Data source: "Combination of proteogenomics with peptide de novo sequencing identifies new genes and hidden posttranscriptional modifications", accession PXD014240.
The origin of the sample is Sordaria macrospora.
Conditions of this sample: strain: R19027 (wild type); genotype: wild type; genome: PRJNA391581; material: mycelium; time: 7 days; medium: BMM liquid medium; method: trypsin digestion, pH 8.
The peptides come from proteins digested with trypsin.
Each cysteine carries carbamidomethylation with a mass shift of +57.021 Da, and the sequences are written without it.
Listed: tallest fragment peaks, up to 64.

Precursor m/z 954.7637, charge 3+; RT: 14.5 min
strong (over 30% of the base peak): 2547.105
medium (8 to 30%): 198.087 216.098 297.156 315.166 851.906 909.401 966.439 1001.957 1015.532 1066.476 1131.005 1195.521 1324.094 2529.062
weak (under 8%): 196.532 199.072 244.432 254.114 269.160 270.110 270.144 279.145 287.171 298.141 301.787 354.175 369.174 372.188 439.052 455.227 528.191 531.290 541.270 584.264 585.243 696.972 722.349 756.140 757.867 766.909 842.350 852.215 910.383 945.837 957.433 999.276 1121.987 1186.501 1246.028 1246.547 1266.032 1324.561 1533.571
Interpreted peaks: 531.290: y5, 1015.532: y9, 722.349: y13++, 757.867: y14++ +A, 851.906: y16++ +ST, 966.439: y18++ +ND, 1001.957: y19++ +A, 1066.476: y20++ +E, 1131.005: y21++ +E, 1195.521: y22++ +E, 1324.094: y25++ +VGT, 216.098: b2 +NT, 315.166: b3 +V, 372.188: b4 +G, 957.433: y18-H2O++, 1121.987: y21-H2O++, 1186.501: y22-H2O++, 1266.032: y24-NH3++, 198.087: b2-H2O, 199.072: b2-NH3, 297.156: b3-H2O, 298.141: b3-NH3, 354.175: b4-H2O, 455.227: b5-H2O, 584.264: b6-H2O, 585.243: b6-NH3, 842.350: b8-H2O, 287.171: a3
Sequence: NTVGTEEEANDSTAGQQDEQARPTSAR
Probability correct: 99%
Calculated mass: 2861.2660 Da
Precursor error: +1.2 ppm
Matched intensity: 56%
Backbone bonds with an ion: 13 of 26
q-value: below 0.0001
Organism: Sordaria macrospora